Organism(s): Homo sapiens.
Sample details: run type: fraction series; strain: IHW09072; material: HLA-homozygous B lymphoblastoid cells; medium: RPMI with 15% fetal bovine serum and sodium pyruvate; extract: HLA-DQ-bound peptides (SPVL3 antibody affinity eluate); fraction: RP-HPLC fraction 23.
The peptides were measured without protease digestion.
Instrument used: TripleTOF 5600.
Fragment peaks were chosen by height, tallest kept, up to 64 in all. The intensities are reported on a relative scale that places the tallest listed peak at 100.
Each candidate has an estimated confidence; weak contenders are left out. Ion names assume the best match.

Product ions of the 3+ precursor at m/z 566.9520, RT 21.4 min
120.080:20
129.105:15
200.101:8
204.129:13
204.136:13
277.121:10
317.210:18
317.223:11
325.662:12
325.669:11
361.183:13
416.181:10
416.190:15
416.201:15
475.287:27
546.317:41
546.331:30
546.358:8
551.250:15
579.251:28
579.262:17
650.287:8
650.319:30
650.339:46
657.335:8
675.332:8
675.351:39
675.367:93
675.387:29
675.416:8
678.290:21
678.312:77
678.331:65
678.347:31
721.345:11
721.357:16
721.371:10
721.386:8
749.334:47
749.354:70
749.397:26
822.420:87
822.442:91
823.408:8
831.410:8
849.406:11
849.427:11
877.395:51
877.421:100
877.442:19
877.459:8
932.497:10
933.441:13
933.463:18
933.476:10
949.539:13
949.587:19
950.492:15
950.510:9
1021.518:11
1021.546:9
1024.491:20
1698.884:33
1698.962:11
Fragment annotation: y2 at 204.136, y3 at 317.223, y5 at 475.287, y6 at 546.331, y7 at 675.367, y8 at 822.442, y9 at 950.492, y10 at 1021.518, b4 at 416.190, b5 at 579.251, b6 at 678.312, b7 at 749.354, b8 at 877.421, b9 at 1024.491, y9-H2O at 932.497, y9-NH3 at 933.463, a8 at 849.427, internal-FE at 277.121, Imm-F at 120.080
Peptide call: SGRDYVAQFEASALGK
Probability: 0.99
Molecular formula: C74H115N21O25
Calculated mass: 1697.8373 Da
Explained intensity: 42%
Bonds covered: 10 of 15